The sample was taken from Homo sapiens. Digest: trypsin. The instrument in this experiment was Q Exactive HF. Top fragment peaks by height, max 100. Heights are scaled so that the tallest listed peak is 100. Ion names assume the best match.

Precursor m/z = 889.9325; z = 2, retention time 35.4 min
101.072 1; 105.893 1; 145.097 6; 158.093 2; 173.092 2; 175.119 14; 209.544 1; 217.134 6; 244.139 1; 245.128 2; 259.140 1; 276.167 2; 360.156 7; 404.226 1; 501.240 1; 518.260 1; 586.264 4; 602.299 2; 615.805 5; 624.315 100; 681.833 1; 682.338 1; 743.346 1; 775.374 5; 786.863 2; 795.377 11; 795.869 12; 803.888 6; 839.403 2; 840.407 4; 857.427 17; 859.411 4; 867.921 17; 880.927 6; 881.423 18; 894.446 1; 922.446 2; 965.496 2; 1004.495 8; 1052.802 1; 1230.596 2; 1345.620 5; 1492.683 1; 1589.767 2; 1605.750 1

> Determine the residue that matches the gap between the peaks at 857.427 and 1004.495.
Delta = 147.068; match: phenylalanine (F) (residue mass 147.068).

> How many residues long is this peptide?
The peptide has 15 residues.

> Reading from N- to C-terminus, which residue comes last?
R = arginine.

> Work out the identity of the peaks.
101.072 -> imm Q, 145.097 -> a2, 158.093 -> y1-NH3, 173.092 -> b2, 175.119 -> y1, 217.134 -> internal PF-CO, 244.139 -> internal SR, 245.128 -> internal PF, 259.140 -> y2-NH3, 276.167 -> y2, 360.156 -> internal PFD, 404.226 -> y3, 501.240 -> y4-NH3, 518.260 -> y4, 615.805 -> y10-NH3++, 624.315 -> y10++, 681.833 -> y11++, 682.338 -> y11++ isotope, 743.346 -> y6-NH3, 775.374 -> b7, 795.377 -> y13-NH3++, 803.888 -> y13++, 839.403 -> y14++, 840.407 -> y7-NH3, 857.427 -> y7, 880.927 -> p-H2O++, 881.423 -> p-NH3++, 894.446 -> a8, 922.446 -> b8, 1004.495 -> y8, 1230.596 -> y10-NH3, 1345.620 -> y11-NH3, 1492.683 -> y12-NH3, 1589.767 -> y13-NH3

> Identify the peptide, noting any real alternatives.
#1 TAPFDSRFPNQNQTR (99%)

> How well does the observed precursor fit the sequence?
That is an error of +0.5 ppm, since the calculated m/z is 889.9321.